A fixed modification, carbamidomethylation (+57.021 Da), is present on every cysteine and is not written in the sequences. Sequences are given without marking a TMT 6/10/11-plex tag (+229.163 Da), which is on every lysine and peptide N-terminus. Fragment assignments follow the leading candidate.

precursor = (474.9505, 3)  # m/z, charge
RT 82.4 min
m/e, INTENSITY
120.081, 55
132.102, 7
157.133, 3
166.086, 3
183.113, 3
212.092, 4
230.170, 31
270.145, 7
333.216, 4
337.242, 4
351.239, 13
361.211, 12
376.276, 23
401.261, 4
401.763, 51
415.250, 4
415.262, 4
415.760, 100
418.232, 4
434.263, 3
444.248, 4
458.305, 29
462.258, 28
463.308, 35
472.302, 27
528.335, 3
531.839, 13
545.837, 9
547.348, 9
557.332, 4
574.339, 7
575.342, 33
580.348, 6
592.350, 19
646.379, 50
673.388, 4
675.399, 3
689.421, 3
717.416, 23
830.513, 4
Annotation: y1 (376.276), y2 (463.308), y3 (592.350), b1 (361.211), b2 (462.258), b3 (575.342), b4 (646.379), b5 (717.416), y3-H2O (574.339), y6-H2O++ (415.250), b2-H2O (444.248), b3-H2O (557.332), a1 (333.216), a2 (434.263), a3 (547.348), a5 (689.421), intact tag (230.170)
Match: MTIAALESK as its M+1 isotope
Conf.: 90%
Lower-ranked matches: KNELFSNL (prob. 5%)
Mods: only the fixed ones
Formula: C57[13C]8H114N12[15N]2O18S
Theoretical neutral mass: 1420.8365 Da
Matched intensity: 45%
Cleavages seen: 8 of 8
Measured neutral mass: 1421.830 Da (M+1 peak)

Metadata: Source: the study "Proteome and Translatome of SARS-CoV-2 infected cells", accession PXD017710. Organism: Homo sapiens. Recorded for this sample: run type: fraction series; material: cells; fraction: 6. Proteolysis was carried out with trypsin. Fragmentation was carried out by HCD, with Q Exactive HF as the instrument.